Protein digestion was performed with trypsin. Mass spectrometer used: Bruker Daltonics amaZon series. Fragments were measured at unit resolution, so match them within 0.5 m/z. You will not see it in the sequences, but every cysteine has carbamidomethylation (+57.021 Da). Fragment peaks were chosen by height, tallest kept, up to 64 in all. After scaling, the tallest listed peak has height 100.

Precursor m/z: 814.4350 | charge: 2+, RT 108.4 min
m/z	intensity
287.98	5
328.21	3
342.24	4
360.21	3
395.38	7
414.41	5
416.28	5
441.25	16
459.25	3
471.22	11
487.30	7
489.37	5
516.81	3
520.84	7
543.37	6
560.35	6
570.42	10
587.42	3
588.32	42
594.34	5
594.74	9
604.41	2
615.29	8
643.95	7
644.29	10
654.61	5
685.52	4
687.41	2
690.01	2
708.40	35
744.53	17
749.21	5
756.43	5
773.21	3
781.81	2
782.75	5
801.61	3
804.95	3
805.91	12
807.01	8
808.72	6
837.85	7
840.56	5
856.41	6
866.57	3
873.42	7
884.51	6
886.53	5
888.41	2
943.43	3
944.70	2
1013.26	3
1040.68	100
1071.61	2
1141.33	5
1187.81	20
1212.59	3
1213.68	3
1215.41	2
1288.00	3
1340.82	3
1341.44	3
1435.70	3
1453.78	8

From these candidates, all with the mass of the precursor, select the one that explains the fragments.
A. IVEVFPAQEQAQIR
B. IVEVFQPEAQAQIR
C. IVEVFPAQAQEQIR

Answer: A
For the b and y ions, the match counts are 23 for A, 18 for B and 19 for C.

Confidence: near certain, 99%
Peak identities:
- 1040.68: y(9)
- 588.32: b(5)
- 708.40: y(12)++
- 1187.81: y(10)
- 744.53: y(6)
- 441.25: b(4)
- 570.42: b(5)-H2O
- 644.29: y(11)++
- 594.74: y(10)++
- 1453.78: b(13)
- 615.29: y(5)
- 520.84: y(9)++
- 487.30: y(4)
- 560.35: a(5)
- 884.51: b(8)
- 416.28: y(3)
- 756.43: b(7)
- 685.52: b(6)
- 342.24: b(3)
- 866.57: b(8)-H2O
- 1435.70: b(13)-H2O
- 943.43: y(8)
- 1340.82: b(12)
- 1212.59: b(11)